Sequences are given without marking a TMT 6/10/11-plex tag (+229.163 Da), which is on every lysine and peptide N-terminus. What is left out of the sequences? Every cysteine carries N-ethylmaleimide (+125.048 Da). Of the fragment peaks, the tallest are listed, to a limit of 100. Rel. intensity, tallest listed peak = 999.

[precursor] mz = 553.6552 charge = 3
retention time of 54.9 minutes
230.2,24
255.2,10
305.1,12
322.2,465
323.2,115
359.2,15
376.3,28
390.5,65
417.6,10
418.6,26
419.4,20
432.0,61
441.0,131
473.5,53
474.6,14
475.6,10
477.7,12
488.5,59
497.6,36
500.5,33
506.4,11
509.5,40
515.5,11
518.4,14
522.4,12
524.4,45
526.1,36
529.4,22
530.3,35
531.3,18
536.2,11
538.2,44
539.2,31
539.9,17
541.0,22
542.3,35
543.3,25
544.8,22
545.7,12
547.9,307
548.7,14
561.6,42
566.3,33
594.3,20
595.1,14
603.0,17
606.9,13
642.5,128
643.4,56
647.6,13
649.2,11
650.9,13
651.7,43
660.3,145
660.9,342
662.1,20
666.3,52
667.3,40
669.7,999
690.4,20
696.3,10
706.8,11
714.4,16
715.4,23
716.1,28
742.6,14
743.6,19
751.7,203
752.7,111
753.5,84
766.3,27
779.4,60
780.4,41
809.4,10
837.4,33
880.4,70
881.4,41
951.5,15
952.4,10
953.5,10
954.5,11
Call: ISVIHTLQTDFR (confidence 0.99)
PTMs: only the fixed ones | Chemical formula: C72[13C]4H124N19[15N]O21 | Intensity explained: 51% | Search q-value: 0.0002 | From protein: SPRY domain-containing protein 4 (Spryd4, Q91WK1) | Protein positions: 170-181 | Protein's organism: Mus musculus
Labelled peaks: 322.2 y(2) | 441.0 b(6)++ or y(7)++ | 529.4 b(3) | 538.2 y(4) | 547.9 precursor-H2O+++ | 642.5 b(4) | 643.4 b(4) isotope | 660.3 b(10)-H2O++ | 666.3 y(5) | 669.7 b(10)++ | 880.4 y(7) | 881.4 y(7) isotope

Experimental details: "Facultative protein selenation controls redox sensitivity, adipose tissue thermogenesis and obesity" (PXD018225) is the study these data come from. Taxonomy: Mus musculus. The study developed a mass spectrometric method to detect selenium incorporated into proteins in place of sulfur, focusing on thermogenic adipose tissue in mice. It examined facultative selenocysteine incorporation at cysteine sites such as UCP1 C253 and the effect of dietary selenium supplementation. Proteins were subjected to digestion with trypsin. For these measurements the instrument was LTQ Orbitrap Velos and fragmentation was done by CID. Fragments were measured at unit resolution, so match them within 0.5 m/z.